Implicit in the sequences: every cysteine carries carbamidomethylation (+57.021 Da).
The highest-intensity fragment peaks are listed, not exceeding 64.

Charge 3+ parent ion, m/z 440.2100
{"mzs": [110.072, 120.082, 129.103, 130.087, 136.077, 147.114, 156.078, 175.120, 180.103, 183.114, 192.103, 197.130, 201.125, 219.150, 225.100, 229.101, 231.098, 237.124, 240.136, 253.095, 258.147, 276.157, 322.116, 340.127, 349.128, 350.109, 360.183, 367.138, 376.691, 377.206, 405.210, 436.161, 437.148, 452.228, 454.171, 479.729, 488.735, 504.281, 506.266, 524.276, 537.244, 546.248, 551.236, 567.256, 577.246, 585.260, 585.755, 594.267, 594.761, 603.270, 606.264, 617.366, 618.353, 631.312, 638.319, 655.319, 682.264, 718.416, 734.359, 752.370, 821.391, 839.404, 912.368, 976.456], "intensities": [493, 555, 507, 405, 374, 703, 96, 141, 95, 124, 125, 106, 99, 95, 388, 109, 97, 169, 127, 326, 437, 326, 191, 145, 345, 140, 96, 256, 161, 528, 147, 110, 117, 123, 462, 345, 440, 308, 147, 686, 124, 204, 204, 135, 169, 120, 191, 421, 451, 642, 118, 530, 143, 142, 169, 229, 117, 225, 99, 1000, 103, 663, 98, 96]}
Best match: INDHSPMFTEK
Confidence: very high
Precursor error: +4.4 ppm | Organism: Homo sapiens | Residues whose order the peaks leave open: none
Annotated peaks: 752.370 [y6]; 147.114 [y1]; 524.276 [y4]; 839.404 [y7]; 603.270 [y10^2]; 120.082 [imm(F)]; 377.206 [y3]; 129.103 [y1-H2O]; 110.072 [imm(H)]; 454.171 [NDHS internal]; 594.761 [y10-NH3^2]; 488.735 [y8^2]; 258.147 [y2-H2O]; 594.267 [y10-H2O^2]; 130.087 [y1-NH3]; 225.100 [HS internal]; 479.729 [y8-H2O^2]; 253.095 [DH internal]; 276.157 [y2]; 367.138 [NDH internal]; 655.319 [y5]; 546.248 [y9^2]; 322.116 [DHS-H2O internal]; 376.691 [y6^2]; 506.266 [y4-H2O]; 340.127 [DHS internal]; 567.256 [b5]; 537.244 [y9-H2O^2]; 606.264 [PMFTE internal]; 229.101 [PM internal]; 821.391 [y7-H2O]; 734.359 [y6-H2O]; 231.098 [TE internal]; 360.183 [y3-NH3]; 976.456 [y8]; 180.103 [y3-H2O^2]

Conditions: Taxon: Homo sapiens. Dissociation method: HCD.